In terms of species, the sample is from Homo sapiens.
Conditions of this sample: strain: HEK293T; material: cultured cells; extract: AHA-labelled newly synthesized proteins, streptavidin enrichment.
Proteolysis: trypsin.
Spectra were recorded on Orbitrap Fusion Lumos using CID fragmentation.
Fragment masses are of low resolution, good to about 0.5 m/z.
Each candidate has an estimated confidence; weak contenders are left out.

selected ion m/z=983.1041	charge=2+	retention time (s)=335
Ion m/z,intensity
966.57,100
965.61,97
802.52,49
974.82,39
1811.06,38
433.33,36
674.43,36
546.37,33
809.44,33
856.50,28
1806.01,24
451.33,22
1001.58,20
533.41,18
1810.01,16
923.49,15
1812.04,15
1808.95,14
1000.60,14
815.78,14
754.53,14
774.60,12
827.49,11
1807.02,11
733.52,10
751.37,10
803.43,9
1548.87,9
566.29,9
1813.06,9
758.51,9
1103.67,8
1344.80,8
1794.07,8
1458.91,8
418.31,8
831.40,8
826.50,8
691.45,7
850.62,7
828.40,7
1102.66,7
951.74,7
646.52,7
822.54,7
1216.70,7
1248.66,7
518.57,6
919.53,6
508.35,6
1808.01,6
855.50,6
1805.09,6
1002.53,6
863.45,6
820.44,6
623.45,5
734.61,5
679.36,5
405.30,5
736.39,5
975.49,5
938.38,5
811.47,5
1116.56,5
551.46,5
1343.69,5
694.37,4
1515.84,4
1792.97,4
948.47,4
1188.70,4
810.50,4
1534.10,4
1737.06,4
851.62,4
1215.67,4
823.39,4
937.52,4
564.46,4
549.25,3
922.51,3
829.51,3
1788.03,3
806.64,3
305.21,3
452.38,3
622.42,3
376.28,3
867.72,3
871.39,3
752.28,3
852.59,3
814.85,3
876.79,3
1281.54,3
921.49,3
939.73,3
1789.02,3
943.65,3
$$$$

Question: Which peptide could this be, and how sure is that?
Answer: {"(tmtpro)-IK(tmtpro)DHIQNGK(tmtpro)": "99%"}

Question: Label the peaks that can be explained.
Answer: 451.33 -> y1, 508.35 -> y2, 622.42 -> y3, 863.45 -> y5, 1000.60 -> y6, 774.60 -> y8++, 418.31 -> b1, 850.62 -> b2, 965.61 -> b3, 1102.66 -> b4, 1215.67 -> b5, 1343.69 -> b6, 433.33 -> y1-H2O, 733.52 -> y4-NH3, 948.47 -> b3-NH3, 822.54 -> a2, 937.52 -> a3, 452.38 -> y1 13C, 734.61 -> y4-NH3 13C, 851.62 -> b2 13C

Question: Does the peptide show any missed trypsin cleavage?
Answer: 1 skipped, after K2.

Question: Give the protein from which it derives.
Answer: Nucleolar RNA helicase 2 (DDX21, Q9NR30), residues 319 to 327.

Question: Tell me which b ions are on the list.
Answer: b1, b2, b3, b4, b5 and b6.

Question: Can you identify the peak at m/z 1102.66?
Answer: The ion at m/z 1102.66 is b4, corresponding to the first 4 residues (IKDH), charge 1+.